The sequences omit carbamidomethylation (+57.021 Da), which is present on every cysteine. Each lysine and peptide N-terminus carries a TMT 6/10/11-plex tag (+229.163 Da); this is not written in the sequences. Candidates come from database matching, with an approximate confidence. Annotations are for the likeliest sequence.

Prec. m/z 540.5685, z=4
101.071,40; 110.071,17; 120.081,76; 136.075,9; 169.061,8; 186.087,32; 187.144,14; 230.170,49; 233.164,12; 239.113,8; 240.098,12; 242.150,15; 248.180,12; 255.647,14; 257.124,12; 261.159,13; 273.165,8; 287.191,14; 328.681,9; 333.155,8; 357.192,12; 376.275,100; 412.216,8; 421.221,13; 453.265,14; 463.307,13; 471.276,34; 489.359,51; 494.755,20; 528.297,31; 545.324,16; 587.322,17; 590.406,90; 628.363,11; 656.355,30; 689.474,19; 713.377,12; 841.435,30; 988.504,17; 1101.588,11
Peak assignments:
  376.275 y1
  590.406 y3
  120.081 F immonium
  489.359 y2
  230.170 tag ion
  101.071 Q immonium
  471.276 b3
  186.087 internal GQ
  528.297 b4
  841.435 b7
  656.355 b5
  689.474 y4
  988.504 b8
  242.150 internal IQ
  453.265 b3-H2O
  287.191 b1
  261.159 internal FL
  233.164 internal FL-CO
  257.124 internal QQ
  713.377 b6
  1101.588 b9
  628.363 a5
  333.155 internal GQF
Proposed peptide: GPSGQGQFLIQQVTLK
How sure: 99%
Calculated monoisotopic mass: 2158.2516 Da
Mass error: -3.1 ppm
Share of listed intensity explained: 78%
Protein's organism: Mus musculus
Measured neutral mass: 2158.245 Da

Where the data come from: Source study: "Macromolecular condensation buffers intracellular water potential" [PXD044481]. The biological source of the sample is Mus musculus. Sample conditions: material: primary lung fibroblasts; tmt channels: control, hypoosmotic, hyperosmotic, low temperature, high temperature (duplicates) mixed in one run. Protease for the digest: trypsin. Acquisition details: instrument Q Exactive, fragmentation HCD.